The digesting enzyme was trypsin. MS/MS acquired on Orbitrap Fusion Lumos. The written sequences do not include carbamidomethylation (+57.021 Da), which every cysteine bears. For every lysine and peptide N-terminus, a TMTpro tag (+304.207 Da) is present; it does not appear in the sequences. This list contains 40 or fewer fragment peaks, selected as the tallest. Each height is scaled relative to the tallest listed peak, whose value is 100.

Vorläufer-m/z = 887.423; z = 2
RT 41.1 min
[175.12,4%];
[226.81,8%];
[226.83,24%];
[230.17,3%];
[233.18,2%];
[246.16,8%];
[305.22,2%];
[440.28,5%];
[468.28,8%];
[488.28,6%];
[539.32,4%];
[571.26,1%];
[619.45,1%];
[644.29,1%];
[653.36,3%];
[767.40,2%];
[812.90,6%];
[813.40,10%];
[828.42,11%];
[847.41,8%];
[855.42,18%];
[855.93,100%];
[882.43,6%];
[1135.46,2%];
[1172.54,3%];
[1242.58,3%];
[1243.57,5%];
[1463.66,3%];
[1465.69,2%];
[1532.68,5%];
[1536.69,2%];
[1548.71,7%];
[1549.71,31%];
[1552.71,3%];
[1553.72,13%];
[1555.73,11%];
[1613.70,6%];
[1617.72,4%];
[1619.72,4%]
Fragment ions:
- 175.12: y1 +R
- 246.16: y2 +A
- 488.28: y4 +LE
- 468.28: b1 +Y
- 539.32: b2 +A
- 653.36: b3 +N
- 767.40: b4 +N
- 882.43: b5 +D
- 828.42: y7-CH4SO
- 1242.58: y11-CH4SO
- 440.28: a1
- 855.42: prec-CH4SO 2+
- 305.22: cleaved tag
Candidate: YANNDM[+15.9949]QELEAR
Estimated probability: 0.90
Molecular formula: C67[13C]7H117N19[15N]2O27S | Monoisotopic mass: 1772.8324 Da | Bonds covered: 8 of 11 | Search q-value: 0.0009 | Residues the ladder does not order: M6-E8, L9-E10